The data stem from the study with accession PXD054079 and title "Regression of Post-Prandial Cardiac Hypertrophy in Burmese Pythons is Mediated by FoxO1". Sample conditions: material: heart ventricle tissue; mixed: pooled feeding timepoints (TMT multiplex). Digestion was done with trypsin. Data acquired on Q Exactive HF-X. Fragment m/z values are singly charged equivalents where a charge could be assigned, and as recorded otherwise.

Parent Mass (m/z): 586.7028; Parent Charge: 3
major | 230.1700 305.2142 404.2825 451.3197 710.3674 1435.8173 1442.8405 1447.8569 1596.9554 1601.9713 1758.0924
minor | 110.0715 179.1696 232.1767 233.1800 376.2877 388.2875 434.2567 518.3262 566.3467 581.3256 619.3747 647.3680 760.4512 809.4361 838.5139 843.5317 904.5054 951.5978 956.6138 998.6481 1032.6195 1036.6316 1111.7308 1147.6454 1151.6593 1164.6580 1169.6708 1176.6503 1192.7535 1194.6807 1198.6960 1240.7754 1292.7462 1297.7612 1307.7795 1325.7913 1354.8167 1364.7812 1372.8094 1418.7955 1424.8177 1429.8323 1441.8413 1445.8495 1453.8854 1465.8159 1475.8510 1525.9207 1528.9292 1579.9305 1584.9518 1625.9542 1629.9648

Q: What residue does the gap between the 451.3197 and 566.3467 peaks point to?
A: The residue mass of aspartate (D) is 115.0269, which matches the gap of 115.0270.

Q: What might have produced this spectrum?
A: [+304.2071]-VNELK[+304.2071]DK[+304.2071], 0.99

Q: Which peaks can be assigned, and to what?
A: 1758.0924: parent+ | 451.3197: y1+ | 305.2142: intact tag | 404.2825: b1+ | 647.3680: b3+ | 1307.7795: b6+ | 1354.8167: y6+ | 566.3467: y2+ | 760.4512: b4+ | 376.2877: a1+ | 518.3262: b2+ | 1111.7308: y4+ | 998.6481: y3+ | 1192.7535: b5+ | 619.3747: a3+ | 1240.7754: y5+

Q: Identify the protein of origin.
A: Acyl-CoA-binding protein (DBI, A0A9F2NBC1), residues 78 to 84.

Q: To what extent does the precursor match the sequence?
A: With a calculated m/z of 586.7029, the error comes to -0.2 ppm.